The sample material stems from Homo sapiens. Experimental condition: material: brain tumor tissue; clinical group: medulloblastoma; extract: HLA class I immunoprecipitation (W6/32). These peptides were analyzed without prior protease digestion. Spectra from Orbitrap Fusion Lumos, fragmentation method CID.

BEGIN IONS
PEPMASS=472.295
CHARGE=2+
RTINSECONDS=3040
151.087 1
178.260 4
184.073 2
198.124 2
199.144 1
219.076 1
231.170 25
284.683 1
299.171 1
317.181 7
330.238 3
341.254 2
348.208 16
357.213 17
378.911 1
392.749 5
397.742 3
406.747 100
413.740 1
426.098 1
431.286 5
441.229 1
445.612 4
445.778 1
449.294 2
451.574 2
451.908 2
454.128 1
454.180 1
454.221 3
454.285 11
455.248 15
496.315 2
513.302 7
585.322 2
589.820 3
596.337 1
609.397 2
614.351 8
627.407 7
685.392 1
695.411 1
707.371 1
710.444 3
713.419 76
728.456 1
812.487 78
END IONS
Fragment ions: 231.170 -> y_2, 330.238 -> y_3, 431.286 -> y_4, 627.407 -> y_6, 728.456 -> y_7, 317.181 -> b_3, 513.302 -> b_5, 614.351 -> b_6, 713.419 -> b_7, 357.213 -> b_7^2+, 812.487 -> b_8, 406.747 -> b_8^2+, 609.397 -> y_6-H2O, 710.444 -> y_7-H2O, 198.124 -> b_2-H2O, 299.171 -> b_3-H2O, 596.337 -> b_6-H2O, 695.411 -> b_7-H2O, 348.208 -> b_7-H2O^2+, 397.742 -> b_8-H2O^2+, 199.144 -> int VV, 496.315 -> int PVTVV
Likeliest peptide: KSTPVTVVL
Confidence: high
Elemental formula: C43H78N10O13
Theoretical neutral mass: 942.5750 Da
Intensity explained: 84%
Cleavages seen: 6 of 8
Protein match: 116 kDa U5 small nuclear ribonucleoprotein component (EFTUD2, Q15029)
Taxon: Homo sapiens
Neutral mass: 942.575 Da